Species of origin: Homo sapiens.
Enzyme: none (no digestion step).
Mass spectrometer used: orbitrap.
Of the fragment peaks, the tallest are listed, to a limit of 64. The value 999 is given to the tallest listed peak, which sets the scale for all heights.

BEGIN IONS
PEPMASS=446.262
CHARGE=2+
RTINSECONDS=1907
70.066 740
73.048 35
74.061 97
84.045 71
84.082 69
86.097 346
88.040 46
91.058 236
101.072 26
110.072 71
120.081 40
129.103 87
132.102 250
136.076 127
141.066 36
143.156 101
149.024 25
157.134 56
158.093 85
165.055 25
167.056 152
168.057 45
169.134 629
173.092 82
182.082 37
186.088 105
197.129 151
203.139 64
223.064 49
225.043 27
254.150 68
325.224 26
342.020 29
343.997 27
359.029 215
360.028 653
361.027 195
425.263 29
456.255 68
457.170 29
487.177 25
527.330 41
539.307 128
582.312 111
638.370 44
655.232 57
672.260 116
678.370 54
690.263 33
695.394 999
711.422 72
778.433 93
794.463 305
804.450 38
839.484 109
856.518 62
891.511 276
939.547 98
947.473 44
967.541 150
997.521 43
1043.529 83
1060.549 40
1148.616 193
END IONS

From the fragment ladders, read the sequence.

With m/z 446.262 and charge 2+, the precursor has a neutral mass of 890.509 Da.

The y series is read from the C-terminus and starts from water plus a proton (19.018):
y1 132.102: +113.084 = L/I
y3 425.263: +293.161 = a gap consistent with H + R
y4 539.307: +114.044 = N
y5 638.370: +99.063 = V
y6 695.394: +57.024 = G
y7 794.463: +99.069 = V
From the last y ion to the whole peptide (MH+): 97.05 = P

b series from the N-terminal end, starting value H+ (1.007):
b2 197.129: +196.122 = a gap consistent with P + V
b3 254.150: +57.021 = G

These steps get as far as PVGVN[293.161 Da]L, leaving the gaps open. I and L are not distinguished.

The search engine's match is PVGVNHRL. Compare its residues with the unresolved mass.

HR weighs 293.160, for the gap of 293.161.
Whole peptide: calculated 890.509 Da, measured 890.509.

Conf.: confident
Fragment annotation: 70.066: P immonium; 86.097: L/I immonium; 110.072: H immonium; 132.102: y1; 169.134: a2; 197.129: b2; 254.150: b3; 425.263: y3; 539.307: y4; 638.370: y5; 678.370: y6-NH3; 695.394: y6; 794.463: y7